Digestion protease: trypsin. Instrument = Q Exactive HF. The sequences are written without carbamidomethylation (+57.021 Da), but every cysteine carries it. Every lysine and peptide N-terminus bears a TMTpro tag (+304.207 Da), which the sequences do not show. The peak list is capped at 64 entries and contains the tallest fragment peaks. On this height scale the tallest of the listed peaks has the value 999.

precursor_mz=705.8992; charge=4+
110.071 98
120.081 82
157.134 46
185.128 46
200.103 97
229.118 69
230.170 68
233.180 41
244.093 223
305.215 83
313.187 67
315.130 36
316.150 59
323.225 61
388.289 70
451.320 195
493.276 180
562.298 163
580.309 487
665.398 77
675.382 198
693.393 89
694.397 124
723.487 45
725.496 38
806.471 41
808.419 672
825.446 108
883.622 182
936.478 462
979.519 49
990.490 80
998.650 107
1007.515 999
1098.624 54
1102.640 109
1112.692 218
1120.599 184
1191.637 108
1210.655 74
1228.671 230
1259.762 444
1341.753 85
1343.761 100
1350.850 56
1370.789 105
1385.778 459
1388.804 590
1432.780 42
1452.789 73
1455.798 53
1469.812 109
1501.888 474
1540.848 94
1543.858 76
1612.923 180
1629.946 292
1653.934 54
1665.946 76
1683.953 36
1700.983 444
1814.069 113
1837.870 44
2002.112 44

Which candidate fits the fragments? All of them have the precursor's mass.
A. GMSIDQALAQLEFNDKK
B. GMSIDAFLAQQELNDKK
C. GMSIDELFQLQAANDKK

A, sequence GMSIDQALAQLEFNDKK. Matched b and y ions: 19 for A, 9 for B and 8 for C.

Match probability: 0.99
Fragment ions: b7 1007.515, b5 808.419, y6 1388.804, b3 580.309, y7 1501.888, b6 936.478, y9 1700.983, y5 1259.762, y8 1629.946, int DQ 244.093, y4 1112.692, b4-H2O 675.382, y1 451.320, b8 1120.599, y2 883.622, b2 493.276, y8-NH3 1612.923, b3-H2O 562.298, y10 1814.069, b9 1191.637, y3 998.650, y6-H2O 1370.789, int QA 200.103, b4 693.393, cleaved tag 305.215, immonium F 120.081, b7-NH3 990.490, a4 665.398, int ID 229.118, int QAL 313.187, int SID 316.150, a7 979.519, int AL-CO 157.134, int AL 185.128, b11 1432.780, y8-H2O++ 806.471, y9-NH3 1683.953, int DQA 315.130